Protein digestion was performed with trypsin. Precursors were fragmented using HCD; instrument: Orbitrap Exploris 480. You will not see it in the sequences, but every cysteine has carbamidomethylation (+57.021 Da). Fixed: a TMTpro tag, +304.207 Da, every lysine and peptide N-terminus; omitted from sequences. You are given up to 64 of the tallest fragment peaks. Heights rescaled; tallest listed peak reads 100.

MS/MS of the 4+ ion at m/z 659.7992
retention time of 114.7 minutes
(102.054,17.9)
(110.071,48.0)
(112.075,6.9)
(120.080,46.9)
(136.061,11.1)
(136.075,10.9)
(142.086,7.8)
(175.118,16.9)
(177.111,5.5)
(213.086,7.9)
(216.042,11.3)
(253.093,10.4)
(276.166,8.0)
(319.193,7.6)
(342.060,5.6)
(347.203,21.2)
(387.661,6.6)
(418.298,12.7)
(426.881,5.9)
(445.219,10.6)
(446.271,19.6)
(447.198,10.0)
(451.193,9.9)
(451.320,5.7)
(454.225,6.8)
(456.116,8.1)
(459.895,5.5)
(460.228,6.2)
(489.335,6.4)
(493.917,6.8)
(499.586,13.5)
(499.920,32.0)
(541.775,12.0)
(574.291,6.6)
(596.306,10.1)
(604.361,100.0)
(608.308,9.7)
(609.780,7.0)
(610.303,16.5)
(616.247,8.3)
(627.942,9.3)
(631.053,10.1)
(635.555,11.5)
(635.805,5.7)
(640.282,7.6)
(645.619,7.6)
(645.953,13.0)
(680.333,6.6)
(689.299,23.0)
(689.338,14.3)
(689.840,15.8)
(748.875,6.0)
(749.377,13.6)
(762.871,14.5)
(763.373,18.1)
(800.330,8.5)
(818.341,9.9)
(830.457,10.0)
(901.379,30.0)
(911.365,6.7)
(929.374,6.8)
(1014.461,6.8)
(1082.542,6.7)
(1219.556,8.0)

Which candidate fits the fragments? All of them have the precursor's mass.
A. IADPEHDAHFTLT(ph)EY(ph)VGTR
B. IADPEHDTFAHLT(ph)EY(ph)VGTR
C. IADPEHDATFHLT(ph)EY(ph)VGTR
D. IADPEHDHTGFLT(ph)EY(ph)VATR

The answer is D. Matched b and y ions: 8 for A, 8 for B, 8 for C and 16 for D.

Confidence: near certain, 99%
Explained peaks:
  102.054 imm E
  110.071 imm H
  120.080 imm F
  136.075 imm Y
  175.118 y1
  213.086 int(DP)
  216.042 imm Y(ph)
  253.093 int(HD)
  276.166 y2
  347.203 y3
  418.298 b1
  446.271 y4
  451.193 y7-98^2+
  459.895 b10^3+
  460.228 b10^3+ iso1
  489.335 b2
  541.775 b7^2+
  604.361 b3
  609.780 y10-98^2+
  610.303 b8^2+
  616.247 int(PEHDH)
  680.333 b10-18^2+
  689.299 y5
  689.338 b10^2+
  689.840 b10^2+ iso1
  762.871 b11^2+
  763.373 b11^2+ iso1
  800.330 y6-18
  818.341 y6
  830.457 b5
  901.379 y7-98
  1014.461 y8-98
  1082.542 b7